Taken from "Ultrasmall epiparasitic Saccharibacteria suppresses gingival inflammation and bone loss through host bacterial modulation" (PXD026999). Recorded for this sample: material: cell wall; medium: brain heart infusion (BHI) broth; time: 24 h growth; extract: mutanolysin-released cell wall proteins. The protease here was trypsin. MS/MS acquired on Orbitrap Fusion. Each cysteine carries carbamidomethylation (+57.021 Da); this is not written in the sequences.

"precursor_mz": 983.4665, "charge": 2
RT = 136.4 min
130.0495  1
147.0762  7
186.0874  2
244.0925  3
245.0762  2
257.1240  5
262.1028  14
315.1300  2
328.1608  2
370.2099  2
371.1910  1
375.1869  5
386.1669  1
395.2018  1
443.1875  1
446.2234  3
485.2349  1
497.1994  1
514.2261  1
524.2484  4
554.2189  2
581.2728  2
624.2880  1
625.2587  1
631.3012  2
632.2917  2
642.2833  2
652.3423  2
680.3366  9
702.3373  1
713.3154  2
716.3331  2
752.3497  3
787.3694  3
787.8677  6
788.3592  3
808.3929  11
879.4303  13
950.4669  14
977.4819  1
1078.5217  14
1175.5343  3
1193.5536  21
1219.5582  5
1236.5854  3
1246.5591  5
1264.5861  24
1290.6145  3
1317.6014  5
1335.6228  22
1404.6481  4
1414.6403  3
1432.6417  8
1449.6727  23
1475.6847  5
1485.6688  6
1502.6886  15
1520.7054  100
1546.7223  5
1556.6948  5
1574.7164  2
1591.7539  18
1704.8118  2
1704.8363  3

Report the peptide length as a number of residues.
It has 20 residues.

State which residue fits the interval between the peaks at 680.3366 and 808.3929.
The distance between the peaks is 128.0563, which fits the residue mass of glutamine (Q), 128.0586.

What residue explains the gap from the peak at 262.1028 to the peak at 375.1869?
The step is 113.0841; leucine or isoleucine (L/I) has residue mass 113.0841 and matches it.

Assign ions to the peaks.
147.0762: y1 +Q, 262.1028: y2 +D, 375.1869: y3 +I, 446.2234: y4 +A, 631.3012: y6 +NA, 702.3373: y7 +A, 395.2018: b4, 524.2484: b5 +E, 581.2728: b6 +G, 680.3366: b7 +V, 808.3929: b8 +Q, 879.4303: b9 +A, 950.4669: b10 +A, 1078.5217: b11 +Q, 1193.5536: b12 +D, 1264.5861: b13 +A, 1335.6228: b14 +A, 1449.6727: b15 +N, 1520.7054: b16 +A, 1591.7539: b17 +A, 1704.8363: b18 +I, 130.0495: y1-NH3, 244.0925: y2-H2O, 245.0762: y2-NH3, 1175.5343: b12-H2O, 624.2880: b13-NH3^2, 1317.6014: b14-H2O, 1432.6417: b15-NH3, 716.3331: b15-H2O^2, 1502.6886: b16-H2O, 752.3497: b16-NH3^2, 1574.7164: b17-NH3, 787.3694: b17-H2O^2, 787.8677: b17-NH3^2, 652.3423: a7, 186.0874: internal AN, 257.1240: internal AAN, 315.1300: internal AQD, 328.1608: internal AANA, 370.2099: internal VQAA, 371.1910: internal AAID, 386.1669: internal AAQD

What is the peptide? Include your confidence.
TGVHEGVQAAQDAANAAIDQ
Posterior probability: 0.99

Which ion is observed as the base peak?
The peak at m/z 1520.7054 is the ion b16, which here means the first 16 residues (TGVHEGVQAAQDAANA), charge 1+.